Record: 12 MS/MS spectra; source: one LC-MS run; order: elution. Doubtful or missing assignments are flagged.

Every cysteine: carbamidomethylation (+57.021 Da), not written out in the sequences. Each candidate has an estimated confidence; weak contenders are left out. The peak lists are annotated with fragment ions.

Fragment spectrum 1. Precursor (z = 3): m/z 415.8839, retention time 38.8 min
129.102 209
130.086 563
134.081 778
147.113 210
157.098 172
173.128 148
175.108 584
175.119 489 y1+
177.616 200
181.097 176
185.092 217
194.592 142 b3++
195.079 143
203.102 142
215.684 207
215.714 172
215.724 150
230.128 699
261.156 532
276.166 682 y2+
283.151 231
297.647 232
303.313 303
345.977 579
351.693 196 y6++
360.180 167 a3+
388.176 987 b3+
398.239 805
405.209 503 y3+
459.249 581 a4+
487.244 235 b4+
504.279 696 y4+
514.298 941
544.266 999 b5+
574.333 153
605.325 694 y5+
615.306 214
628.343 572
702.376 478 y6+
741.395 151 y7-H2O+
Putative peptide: R(me)GCVGPTVETR (90%)
Bond coverage: 8 of 10
Taxon: Stylophora pistillata
Order taken from the database: R1-C3

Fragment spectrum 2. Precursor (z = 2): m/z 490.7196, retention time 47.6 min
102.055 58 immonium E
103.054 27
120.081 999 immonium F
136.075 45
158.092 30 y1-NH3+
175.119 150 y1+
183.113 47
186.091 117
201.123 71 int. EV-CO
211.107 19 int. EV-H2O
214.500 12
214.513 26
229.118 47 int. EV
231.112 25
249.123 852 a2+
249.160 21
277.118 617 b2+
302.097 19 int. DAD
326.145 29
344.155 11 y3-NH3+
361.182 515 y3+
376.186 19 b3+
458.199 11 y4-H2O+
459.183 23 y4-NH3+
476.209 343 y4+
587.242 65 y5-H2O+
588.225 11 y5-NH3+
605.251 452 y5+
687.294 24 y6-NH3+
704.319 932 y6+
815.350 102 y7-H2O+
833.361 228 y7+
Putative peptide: FEVEDADR (99%)
Bond coverage: 6 of 7
Taxon: Stylophora pistillata
Cleavage: one end was not made by the enzyme
Order taken from the database: A6-D7

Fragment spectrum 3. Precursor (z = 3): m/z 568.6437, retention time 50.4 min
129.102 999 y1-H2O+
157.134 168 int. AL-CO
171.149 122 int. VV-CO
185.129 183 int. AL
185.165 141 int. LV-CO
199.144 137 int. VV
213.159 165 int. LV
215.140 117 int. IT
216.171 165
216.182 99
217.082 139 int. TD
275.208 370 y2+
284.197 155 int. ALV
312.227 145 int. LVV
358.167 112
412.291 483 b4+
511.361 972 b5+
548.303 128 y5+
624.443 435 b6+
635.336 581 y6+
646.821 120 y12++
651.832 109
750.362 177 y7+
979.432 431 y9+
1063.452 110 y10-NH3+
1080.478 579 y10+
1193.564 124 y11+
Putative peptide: KALVVITDNN(deam)SGTDKK (95%)
Bond coverage: 8 of 15
Taxon: Stylophora pistillata
Order taken from the database: K1-V4, D8-N9, G12-D14

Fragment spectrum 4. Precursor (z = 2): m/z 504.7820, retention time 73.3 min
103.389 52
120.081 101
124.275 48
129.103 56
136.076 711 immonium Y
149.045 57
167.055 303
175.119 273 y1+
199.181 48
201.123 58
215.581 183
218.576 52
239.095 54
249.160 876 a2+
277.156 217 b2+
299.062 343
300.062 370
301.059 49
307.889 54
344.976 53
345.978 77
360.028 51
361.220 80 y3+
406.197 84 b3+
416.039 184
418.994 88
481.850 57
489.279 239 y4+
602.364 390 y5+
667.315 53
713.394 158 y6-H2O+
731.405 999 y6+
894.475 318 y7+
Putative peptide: IYELQSVR isolated at M+1 (90%)
Bond coverage: 6 of 7
Order taken from the database: S6-V7

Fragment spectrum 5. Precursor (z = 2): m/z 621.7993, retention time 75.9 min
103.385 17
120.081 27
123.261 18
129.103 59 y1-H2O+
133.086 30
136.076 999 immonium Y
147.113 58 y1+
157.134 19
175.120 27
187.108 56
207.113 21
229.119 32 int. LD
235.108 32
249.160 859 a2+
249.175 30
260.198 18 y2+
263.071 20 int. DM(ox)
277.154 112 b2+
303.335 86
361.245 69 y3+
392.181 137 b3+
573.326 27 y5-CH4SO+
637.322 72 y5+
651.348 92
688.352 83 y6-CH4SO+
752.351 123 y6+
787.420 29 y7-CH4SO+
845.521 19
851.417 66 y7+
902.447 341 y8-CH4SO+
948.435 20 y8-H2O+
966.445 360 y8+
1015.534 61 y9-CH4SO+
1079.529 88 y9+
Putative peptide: YLDVDM(ox)ETLK (99%)
Bond coverage: 8 of 9
Taxon: Stylophora pistillata
Cleavage: one end was not made by the enzyme
Order taken from the database: M6-E7

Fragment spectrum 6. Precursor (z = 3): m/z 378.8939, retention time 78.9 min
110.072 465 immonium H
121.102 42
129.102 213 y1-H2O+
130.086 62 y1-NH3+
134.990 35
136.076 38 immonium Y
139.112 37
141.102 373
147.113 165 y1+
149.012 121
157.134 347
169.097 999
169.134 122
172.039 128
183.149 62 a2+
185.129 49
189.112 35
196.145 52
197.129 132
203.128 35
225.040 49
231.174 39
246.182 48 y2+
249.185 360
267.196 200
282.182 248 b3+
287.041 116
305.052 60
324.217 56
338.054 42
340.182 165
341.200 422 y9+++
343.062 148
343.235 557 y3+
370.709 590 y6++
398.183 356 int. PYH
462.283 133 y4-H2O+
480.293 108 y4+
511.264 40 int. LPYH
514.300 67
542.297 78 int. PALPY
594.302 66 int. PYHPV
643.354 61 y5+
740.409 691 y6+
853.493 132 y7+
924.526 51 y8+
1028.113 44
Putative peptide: IPALPYHPVK (99%)
Bond coverage: 9 of 9
Taxon: Stylophora pistillata
Cleavage: one end was not made by the enzyme
Order taken from the database: none

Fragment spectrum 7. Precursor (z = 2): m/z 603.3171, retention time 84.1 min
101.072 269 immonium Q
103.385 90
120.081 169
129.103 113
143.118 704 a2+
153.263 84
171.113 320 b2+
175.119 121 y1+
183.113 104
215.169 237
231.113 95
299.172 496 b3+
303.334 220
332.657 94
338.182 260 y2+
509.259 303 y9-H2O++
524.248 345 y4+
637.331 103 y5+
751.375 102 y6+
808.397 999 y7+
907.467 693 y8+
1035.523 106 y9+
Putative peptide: GIQVGNLGEYR (99%)
Bond coverage: 8 of 10
Taxon: Stylophora pistillata
Cleavage: one end was not made by the enzyme
Order taken from the database: G1-I2, G8-E9

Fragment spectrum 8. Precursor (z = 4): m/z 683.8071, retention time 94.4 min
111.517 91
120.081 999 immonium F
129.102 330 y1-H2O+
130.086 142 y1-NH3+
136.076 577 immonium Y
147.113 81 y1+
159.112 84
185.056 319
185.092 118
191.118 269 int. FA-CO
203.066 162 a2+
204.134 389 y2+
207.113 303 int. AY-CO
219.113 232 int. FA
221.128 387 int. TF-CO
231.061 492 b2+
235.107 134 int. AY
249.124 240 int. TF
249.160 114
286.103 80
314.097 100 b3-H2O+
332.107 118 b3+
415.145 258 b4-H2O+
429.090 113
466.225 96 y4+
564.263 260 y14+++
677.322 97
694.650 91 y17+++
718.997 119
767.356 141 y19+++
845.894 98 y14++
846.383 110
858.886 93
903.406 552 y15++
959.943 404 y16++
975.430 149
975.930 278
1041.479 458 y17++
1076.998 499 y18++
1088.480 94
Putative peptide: DN(deam)TTFAYIDVEDDRNRNEPFDGK (90%)
Bond coverage: 11 of 22
Taxon: Stylophora pistillata
Order taken from the database: D1-N2, V10-P19, F20-D21

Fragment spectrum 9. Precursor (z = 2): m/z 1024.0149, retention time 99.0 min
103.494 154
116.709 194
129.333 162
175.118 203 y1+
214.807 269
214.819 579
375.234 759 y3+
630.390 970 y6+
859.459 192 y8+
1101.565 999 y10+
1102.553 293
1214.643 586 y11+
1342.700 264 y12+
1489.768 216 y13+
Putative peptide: LSGDNAFQINQNN(deam)GVVSLR (90%)
Bond coverage: 8 of 18
Taxon: Stylophora pistillata
Order taken from the database: L1-A6, N10-Q11, N12-N13, G14-V16, S17-L18

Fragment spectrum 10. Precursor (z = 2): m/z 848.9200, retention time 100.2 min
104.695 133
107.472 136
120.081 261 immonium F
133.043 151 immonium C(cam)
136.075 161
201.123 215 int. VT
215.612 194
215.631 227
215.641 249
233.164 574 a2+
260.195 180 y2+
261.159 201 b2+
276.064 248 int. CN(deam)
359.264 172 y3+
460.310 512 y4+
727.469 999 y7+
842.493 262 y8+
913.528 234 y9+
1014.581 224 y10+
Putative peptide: LFCN(deam)M(ox)TADPAVTVIK (85%); anything else (15%)
Bond coverage: 8 of 14
Taxon: Stylophora pistillata
Order taken from the database: L1-F2, C3-M5, P9-V11, I14-K15

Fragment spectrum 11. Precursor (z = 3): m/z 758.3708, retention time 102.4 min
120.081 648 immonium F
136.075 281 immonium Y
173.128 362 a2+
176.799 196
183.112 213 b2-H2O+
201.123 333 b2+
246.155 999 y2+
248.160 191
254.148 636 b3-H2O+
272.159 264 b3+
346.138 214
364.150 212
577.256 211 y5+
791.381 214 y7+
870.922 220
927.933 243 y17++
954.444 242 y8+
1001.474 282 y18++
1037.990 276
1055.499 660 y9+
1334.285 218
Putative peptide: LSAFDGDVGDKITYTLSEN(deam)AR (90%)
Bond coverage: 8 of 20
Taxon: Stylophora pistillata
Order taken from the database: L1-S2, D5-I12, T15-L16, S17-N19, A20-R21

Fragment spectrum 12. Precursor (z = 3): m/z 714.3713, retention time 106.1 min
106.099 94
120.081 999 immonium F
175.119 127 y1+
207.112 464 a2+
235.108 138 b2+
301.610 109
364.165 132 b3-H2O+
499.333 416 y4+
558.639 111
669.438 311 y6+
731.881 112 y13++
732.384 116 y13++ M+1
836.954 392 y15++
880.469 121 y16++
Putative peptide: FSFSPLNN(deam)STTFQGLPVKR (40%); FSFSPLN(deam)NSTTFQGLPVKR (35%); FSFSPLNNSTTFQ(deam)GLPVKR (10%); anything else (15%)
Too few site-determining ions to place the modification firmly.
Taxon: Stylophora pistillata

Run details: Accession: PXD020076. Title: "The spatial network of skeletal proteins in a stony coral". The sample originates from Stylophora pistillata. Sample details: material: skeleton (cleaned skeletal powder); treatment: BS3 cross-linking; extract: EDTA-soluble skeletal organic matrix. Proteins were digested with trypsin. MS used: Q Exactive HF.